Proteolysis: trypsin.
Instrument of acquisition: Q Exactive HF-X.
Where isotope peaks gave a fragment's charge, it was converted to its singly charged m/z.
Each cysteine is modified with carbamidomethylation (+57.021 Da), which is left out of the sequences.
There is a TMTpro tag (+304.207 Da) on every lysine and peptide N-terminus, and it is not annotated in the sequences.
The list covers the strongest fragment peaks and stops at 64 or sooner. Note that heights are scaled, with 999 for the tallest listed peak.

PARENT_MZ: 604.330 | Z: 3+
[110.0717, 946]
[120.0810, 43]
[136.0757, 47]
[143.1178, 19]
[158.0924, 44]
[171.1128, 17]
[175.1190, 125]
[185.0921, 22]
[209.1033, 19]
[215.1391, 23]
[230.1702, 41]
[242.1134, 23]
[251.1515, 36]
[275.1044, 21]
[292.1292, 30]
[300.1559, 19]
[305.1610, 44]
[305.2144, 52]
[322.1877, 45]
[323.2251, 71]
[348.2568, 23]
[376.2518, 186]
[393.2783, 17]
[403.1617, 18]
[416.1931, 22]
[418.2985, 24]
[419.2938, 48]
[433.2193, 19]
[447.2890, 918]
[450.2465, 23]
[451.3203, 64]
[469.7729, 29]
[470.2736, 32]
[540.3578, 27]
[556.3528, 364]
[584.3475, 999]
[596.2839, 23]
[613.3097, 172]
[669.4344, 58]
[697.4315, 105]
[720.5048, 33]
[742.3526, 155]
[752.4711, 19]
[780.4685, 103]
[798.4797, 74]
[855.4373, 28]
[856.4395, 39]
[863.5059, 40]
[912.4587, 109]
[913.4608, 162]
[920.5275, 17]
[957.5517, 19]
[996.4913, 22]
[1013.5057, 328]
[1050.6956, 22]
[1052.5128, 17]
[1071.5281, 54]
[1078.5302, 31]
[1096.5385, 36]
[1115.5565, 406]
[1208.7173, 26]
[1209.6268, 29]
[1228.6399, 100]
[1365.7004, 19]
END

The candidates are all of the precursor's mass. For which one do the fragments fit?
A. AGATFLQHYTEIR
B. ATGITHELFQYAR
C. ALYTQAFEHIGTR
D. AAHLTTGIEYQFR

D, i.e. AAHLTTGIEYQFR.

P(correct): 0.99
Fragment assignments:
H immonium 110.07
F immonium 120.08
Y immonium 136.08
int. GI-CO 143.12
y1-NH3 158.09
int. GI 171.11
y1 175.12
int. AH 209.10
int. LT 215.14
int. HL 251.15
int. YQ 292.13
int. GIE 300.16
y2-NH3 305.16
cleaved tag 305.21
y2 322.19
a1 348.26
b1 376.25
a2 419.29
y3-NH3 433.22
b2 447.29
y3 450.25
b7-H2O(2+) 469.77
b7-H2O(2+) M+1 470.27
a3 556.35
b3 584.35
y4-NH3 596.28
y4 613.31
a4 669.43
b4 697.43
y5 742.35
b5-H2O 780.47
b5 798.48
y6 855.44
y7 912.46
y8 1013.51
y9-H2O 1096.54
y10-H2O 1209.63